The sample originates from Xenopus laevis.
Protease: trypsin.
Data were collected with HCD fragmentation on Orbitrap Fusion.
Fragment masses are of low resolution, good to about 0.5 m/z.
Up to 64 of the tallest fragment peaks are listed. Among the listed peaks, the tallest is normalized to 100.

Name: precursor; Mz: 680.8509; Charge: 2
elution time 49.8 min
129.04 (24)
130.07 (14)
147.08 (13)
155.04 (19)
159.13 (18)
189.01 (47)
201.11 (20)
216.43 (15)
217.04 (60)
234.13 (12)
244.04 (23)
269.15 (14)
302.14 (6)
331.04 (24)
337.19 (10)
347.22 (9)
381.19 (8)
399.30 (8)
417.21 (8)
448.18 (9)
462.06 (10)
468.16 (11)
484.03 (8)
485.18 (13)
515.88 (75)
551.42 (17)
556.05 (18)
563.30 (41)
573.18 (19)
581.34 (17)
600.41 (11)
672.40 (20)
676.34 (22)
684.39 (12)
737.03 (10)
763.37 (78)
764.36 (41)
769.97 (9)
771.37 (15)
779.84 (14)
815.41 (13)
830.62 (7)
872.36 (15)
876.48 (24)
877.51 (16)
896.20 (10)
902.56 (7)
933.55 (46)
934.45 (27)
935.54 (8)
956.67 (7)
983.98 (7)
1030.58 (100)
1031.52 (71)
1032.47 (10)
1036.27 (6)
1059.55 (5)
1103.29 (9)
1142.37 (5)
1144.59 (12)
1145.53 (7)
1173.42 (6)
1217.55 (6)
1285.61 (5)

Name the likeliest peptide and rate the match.
SENPGISITDLSK
Confidence: very strong

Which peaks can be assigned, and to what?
[(147.08, "y1"), (234.13, "y2"), (347.22, "y3"), (563.30, "y5"), (676.34, "y6"), (763.37, "y7"), (876.48, "y8"), (933.55, "y9"), (1030.58, "y10"), (515.88, "y10^2"), (1144.59, "y11"), (217.04, "b2"), (331.04, "b3"), (485.18, "b5"), (129.04, "y1-18"), (468.16, "b5-17"), (189.01, "a2"), (764.36, "y7 13C"), (877.51, "y8 13C"), (934.45, "y9 13C"), (1031.52, "y10 13C"), (1145.53, "y11 13C")]

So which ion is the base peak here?
m/z 1030.58 corresponds to y10, i.e. the last 10 residues (PGISITDLSK), charge 1+.

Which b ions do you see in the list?
b2, b3 and b5.